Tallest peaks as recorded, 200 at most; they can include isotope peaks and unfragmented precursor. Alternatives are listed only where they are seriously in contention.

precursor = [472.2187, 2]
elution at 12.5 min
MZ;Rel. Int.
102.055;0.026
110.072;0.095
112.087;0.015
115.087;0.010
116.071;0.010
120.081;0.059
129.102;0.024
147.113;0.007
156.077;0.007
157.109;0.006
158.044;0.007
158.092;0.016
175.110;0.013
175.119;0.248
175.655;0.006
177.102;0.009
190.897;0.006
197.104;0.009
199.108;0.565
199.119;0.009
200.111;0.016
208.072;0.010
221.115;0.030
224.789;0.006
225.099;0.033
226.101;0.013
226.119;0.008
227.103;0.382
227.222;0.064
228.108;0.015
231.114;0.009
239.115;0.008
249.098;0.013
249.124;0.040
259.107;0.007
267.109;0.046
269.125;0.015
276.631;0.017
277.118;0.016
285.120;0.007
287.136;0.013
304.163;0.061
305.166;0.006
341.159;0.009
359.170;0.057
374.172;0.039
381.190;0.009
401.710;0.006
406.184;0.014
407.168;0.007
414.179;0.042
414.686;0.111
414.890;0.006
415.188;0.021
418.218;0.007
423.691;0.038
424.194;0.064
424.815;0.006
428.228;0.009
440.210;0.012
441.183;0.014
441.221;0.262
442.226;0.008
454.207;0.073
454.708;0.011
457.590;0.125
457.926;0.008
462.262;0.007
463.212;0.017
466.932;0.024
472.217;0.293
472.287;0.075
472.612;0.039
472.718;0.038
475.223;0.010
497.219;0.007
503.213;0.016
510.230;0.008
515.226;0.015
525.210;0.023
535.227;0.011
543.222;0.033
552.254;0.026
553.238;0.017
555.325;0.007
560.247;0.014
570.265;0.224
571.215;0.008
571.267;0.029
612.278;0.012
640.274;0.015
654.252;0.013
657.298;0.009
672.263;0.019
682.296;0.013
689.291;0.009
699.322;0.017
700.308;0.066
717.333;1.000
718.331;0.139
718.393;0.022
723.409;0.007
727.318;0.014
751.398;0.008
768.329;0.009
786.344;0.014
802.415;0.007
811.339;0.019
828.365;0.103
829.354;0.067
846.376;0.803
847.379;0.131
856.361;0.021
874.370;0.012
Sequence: PEFEHER [99%]
Mods: none
Matched intensity: 83%
Observed mass: 942.423 Da
Residues the ladder does not order: none
Labelled peaks: y1 (175.119); y2 (304.163); y3 (441.221); y4 (570.265); y5 (717.333); y5++ (359.170); y6 (846.376); y6++ (423.691); b2 (227.103); b3 (374.172); b4 (503.213); b5 (640.274); y1-H2O (157.109); y1-NH3 (158.092); y2-NH3 (287.136); y3-NH3 (424.194); y4-H2O (552.254); y4-NH3 (553.238); y4-H2O++ (276.631); y5-H2O (699.322); y5-NH3 (700.308); y6-H2O (828.365); y6-NH3 (829.354); y6-H2O++ (414.686); a2 (199.108); a4 (475.223); a5 (612.278); prec-H2O++ (463.212); prec++ (472.217); EH-CO internal (239.115); EH-H2O internal (249.098); EF-CO internal (249.124); EF-H2O internal (259.107); EH internal (267.109); EF internal (277.118); FEH internal (414.179); EFEH internal (543.222); E immonium (102.055); H immonium (110.072); R-NH3 immonium (112.087); F immonium (120.081); a2 M+1 (200.111); b2 M+1 (228.108); y2 M+1 (305.166); y6-H2O++ M+1 (415.188); y3 M+1 (442.226); prec++ M+1 (472.718); y4 M+1 (571.267); y5 M+1 (718.331); y6 M+1 (847.379)

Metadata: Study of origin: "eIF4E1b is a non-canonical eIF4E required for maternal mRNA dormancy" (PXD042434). The sample derives from Danio rerio. Cleavage enzyme: trypsin. These are HCD spectra.